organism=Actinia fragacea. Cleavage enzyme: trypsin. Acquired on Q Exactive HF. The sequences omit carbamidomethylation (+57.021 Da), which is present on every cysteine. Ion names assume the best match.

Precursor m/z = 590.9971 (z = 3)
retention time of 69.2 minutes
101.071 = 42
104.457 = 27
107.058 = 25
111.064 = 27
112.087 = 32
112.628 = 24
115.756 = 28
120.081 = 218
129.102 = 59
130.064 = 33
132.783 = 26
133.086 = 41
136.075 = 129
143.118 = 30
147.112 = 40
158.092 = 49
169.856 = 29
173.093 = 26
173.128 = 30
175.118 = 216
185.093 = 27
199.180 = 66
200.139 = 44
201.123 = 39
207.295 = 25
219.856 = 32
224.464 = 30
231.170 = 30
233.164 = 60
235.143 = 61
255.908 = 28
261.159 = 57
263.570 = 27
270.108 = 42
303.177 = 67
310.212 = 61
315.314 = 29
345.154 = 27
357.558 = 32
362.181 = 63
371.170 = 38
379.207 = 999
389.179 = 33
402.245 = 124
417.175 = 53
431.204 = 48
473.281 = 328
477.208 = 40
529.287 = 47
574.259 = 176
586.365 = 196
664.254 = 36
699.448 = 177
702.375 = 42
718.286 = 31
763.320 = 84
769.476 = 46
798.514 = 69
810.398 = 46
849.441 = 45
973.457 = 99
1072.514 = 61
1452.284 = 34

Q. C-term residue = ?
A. That is arginine (R).

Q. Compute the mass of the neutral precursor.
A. First m/z − 1.00728, then × 3: 1769.969 Da.

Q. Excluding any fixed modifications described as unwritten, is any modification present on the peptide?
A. No, none to report.

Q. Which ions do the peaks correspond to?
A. 175.118: y1 +R, 303.177: y3 +AG, 402.245: y4 +V, 473.281: y5 +A, 586.365: y6 +I, 699.448: y7 +I, 798.514: y8 +V, 763.320: b7, 973.457: b9 +PL, 1072.514: b10 +V, 158.092: y1-NH3, 235.143: a2, 310.212: int PLV, 101.071: imm. Q, 112.087: imm. R-NH3, 136.075: imm. Y

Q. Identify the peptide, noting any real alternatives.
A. VYEGQGEPLVIIAVAGR
How sure: 99%

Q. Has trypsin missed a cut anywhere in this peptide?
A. Zero.

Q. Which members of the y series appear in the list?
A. y1, y3, y4, y5, y6, y7 and y8.

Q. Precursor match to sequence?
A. The m/z calculates to 590.9965, so the error is +1.1 ppm.